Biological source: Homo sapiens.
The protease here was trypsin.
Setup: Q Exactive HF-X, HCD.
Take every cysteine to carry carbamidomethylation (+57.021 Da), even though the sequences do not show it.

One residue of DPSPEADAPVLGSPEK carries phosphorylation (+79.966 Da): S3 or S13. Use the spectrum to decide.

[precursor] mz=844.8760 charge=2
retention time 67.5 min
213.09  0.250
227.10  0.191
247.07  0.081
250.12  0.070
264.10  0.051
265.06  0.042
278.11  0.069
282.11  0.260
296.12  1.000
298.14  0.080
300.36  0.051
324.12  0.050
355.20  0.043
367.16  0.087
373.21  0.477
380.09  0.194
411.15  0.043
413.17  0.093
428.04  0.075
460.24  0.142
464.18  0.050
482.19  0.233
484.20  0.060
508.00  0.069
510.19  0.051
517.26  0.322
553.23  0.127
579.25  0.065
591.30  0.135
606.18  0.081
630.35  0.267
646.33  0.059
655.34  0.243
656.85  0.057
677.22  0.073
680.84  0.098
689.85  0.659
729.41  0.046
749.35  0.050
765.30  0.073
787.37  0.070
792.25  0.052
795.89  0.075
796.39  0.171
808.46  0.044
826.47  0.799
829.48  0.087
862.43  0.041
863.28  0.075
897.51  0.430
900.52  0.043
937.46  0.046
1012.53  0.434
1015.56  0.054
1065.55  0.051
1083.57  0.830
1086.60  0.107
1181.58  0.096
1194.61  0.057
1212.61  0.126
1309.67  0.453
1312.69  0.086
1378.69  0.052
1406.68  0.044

Site assignment: S3 (DPS[+79.9663]PEADAPVLGSPEK). With the modification on S3 there is a fit to y8 at 826.47, y11 at 1083.57 and y13 at 1309.67; with it on S13 there is not.

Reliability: 99%
Peaks accounted for: 213.09 [b2]; 227.10 [internal PE]; 265.06 [internal PS[+79.9663]]; 282.11 [b3-H3PO4]; 298.14 [internal PEA]; 355.20 [y3-H2O]; 373.21 [y3]; 380.09 [b3]; 413.17 [internal PEAD]; 460.24 [y4]; 484.20 [internal PEADA]; 517.26 [y5]; 579.25 [b6-H3PO4]; 606.18 [b5]; 630.35 [y6]; 646.33 [y13-H2O^2]; 655.34 [y13^2]; 677.22 [b6]; 689.85 [y14-H3PO4^2]; 729.41 [y7]; 792.25 [b7]; 795.89 [prec-H3PO4^2]; 808.46 [y8-H2O]; 826.47 [y8]; 863.28 [b8]; 897.51 [y9]; 1012.53 [y10]; 1065.55 [y11-H2O]; 1083.57 [y11]; 1194.61 [y12-H2O]; 1212.61 [y12]; 1309.67 [y13]; 1378.69 [y14-H3PO4]